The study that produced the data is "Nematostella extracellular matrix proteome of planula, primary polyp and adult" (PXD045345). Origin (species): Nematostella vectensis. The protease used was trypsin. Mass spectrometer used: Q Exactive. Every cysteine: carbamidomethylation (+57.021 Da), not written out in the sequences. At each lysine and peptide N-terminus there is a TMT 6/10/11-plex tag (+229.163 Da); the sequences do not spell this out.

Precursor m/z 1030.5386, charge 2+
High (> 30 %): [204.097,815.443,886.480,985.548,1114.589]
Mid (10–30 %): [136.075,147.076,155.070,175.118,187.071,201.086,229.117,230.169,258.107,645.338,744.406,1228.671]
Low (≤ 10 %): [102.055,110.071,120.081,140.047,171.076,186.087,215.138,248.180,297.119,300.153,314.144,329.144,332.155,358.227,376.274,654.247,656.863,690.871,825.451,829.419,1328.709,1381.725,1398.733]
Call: QASEVAAVELTSIAEGAGQ
Estimated confidence: very high, 99%
Modified residues: only the fixed ones
Elemental formula: C84[13C]4H147N22[15N]O33
Calculated monoisotopic mass: 2059.0636 Da
Precursor mass error: -0.5 ppm
Matched intensity: 76%
Cleavages seen: 10 of 18
Species: Nematostella vectensis
Neutral mass: 2059.063 Da
Order taken from the database: A2-E4, L10-E15, G16-A17
Fragment matches:
y1: 147.076
y2: 204.097
y4: 332.155
b1: 358.227
b4: 645.338
b5: 744.406
b6: 815.443
b7: 886.480
b8: 985.548
b9: 1114.589
y2-H2O: 186.087
y2-NH3: 187.071
y3-NH3: 258.107
y4-H2O: 314.144
b12-NH3: 1398.733
internal AE: 201.086
internal LT: 215.138
internal EV: 229.117
internal EVA: 300.153
internal AEGA: 329.144
E immonium: 102.055
intact tag: 230.169